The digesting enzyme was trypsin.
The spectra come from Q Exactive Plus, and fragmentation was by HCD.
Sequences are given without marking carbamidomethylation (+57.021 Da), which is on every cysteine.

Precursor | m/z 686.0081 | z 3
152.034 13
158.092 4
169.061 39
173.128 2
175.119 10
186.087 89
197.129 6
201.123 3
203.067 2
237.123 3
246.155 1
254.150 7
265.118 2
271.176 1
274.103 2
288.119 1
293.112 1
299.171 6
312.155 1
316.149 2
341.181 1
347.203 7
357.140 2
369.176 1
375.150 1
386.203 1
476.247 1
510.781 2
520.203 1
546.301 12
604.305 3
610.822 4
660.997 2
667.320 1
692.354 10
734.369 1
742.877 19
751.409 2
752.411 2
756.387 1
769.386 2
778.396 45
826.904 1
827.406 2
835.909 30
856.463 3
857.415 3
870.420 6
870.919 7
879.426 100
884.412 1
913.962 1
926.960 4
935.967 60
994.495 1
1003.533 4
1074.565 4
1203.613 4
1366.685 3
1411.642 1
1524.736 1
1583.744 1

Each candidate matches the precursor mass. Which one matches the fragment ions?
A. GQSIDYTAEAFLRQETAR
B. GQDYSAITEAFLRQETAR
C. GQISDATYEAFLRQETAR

GQISDATYEAFLRQETAR (C).

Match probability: 99%
Identified fragments:
a2	158.092
b2-NH3	169.061
int(IS-CO)	173.128
y1	175.119
b2	186.087
int(IS)	201.123
int(SD)	203.067
int(TY-CO)	237.123
y2	246.155
int(TY)	265.118
a3	271.176
int(SDA)	274.103
int(DAT)	288.119
int(YE)	293.112
b3	299.171
int(ISD)	316.149
y3	347.203
b4-NH3	369.176
int(SDAT)	375.150
b4	386.203
y4	476.247
y8++	510.781
y9++	546.301
y5	604.305
y10++	610.822
y11++	692.354
y12-NH3++	734.369
y12++	742.877
y13-H2O++	769.386
y13++	778.396
y14-H2O++	826.904
y14-H2O++ iso1	827.406
y14++	835.909
y7-NH3	856.463
y15-H2O++	870.420
y15-NH3++	870.919
y15++	879.426
y16-H2O++	926.960
y16++	935.967
y8-NH3	1003.533
y9-NH3	1074.565
y10-NH3	1203.613
y11-NH3	1366.685